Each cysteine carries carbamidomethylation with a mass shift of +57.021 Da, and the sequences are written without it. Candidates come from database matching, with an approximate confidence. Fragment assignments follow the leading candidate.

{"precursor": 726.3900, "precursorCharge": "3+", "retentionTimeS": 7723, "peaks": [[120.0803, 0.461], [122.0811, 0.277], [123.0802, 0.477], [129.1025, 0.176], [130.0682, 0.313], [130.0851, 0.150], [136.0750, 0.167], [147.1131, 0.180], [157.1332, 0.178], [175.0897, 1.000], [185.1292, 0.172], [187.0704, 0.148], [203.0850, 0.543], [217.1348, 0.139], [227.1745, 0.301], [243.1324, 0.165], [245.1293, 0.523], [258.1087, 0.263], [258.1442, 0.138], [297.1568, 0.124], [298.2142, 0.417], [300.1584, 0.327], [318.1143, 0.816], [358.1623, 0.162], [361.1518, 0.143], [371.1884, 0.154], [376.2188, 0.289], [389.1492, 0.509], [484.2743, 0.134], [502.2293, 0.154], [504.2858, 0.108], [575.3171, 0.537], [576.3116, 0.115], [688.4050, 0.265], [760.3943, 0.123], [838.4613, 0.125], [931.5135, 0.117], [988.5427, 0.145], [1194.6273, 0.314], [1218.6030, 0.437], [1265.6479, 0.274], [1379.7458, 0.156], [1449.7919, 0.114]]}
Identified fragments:
y1-H2O: 129.1025
y1-NH3: 130.0851
y1: 147.1131
int. AI-CO: 157.1332
a2: 175.0897
int. AI: 185.1292
int. AD: 187.0704
b2: 203.0850
int. II: 227.1745
int. ADA: 258.1087
y2-NH3: 258.1442
int. AII: 298.2142
int. DAI: 300.1584
b3: 318.1143
a4: 361.1518
y3: 376.2188
b4: 389.1492
b5: 502.2293
y4: 504.2858
y5: 575.3171
y6: 688.4050
y16++: 838.4613
y11: 1194.6273
y12: 1265.6479
y14: 1449.7919
Candidate: MADAIILAIAGGQELLAQTQK with a sodium ion in place of a proton (+21.982 Da) (unlocalised)
Match confidence: 90%
Other possibilities: none found
Species: Rattus norvegicus
Observed mass: 2176.148 Da

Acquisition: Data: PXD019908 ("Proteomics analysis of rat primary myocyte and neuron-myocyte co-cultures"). The sample was prepared from Rattus norvegicus. Recorded for this sample: material: neonatal cardiomyocyte and sympathetic neuron co-culture cells; treatment: co-culture with sympathetic stellate neurons. Digestion was done with trypsin. Acquired on Q Exactive.